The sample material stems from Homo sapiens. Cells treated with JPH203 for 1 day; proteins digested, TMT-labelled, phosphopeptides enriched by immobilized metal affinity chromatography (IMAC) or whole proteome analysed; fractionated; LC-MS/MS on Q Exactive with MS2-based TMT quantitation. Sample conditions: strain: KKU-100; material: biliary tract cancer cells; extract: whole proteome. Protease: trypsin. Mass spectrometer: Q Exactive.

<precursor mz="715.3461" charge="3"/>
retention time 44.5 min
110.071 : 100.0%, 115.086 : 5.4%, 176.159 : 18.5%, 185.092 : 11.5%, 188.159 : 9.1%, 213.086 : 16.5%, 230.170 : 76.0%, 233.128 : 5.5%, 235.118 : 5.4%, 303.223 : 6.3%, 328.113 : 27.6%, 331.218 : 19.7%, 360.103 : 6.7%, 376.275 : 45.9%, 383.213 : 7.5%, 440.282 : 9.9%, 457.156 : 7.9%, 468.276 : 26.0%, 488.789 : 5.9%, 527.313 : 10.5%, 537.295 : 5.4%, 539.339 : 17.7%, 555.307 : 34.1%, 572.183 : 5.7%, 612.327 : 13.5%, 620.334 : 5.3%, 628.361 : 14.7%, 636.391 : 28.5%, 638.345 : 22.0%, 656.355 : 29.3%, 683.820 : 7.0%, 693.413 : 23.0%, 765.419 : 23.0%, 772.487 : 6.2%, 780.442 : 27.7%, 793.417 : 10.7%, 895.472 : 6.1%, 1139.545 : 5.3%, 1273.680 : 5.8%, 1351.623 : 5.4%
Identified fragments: 110.07 imm. H, 185.09 int. PD-CO, 213.09 int. PD, 230.17 tag ion, 235.12 int. HP, 303.22 a1, 328.11 int. PDD, 331.22 b1, 360.10 int. DDE, 376.28 y1, 440.28 a2, 457.16 int. PDDE, 468.28 b2, 527.31 a3, 537.30 b3-H2O, 539.34 y2, 555.31 b3, 572.18 int. PDDED, 628.36 a4, 636.39 y3, 638.35 b4-H2O, 656.36 b4, 693.41 y4, 765.42 a5, 780.44 y5, 793.42 b5, 895.47 y6, 1139.55 y8, 1351.62 y10
Candidate: [+229.1629]-THSTHPDDEDSGPYK[+229.1629] (secure, 99%)
Mods: a TMT 6/10/11-plex tag on the N-terminus and a TMT 6/10/11-plex tag on K15
Calculated monoisotopic mass: 2143.0224 Da
Bonds covered: 12 of 14
Organism: Homo sapiens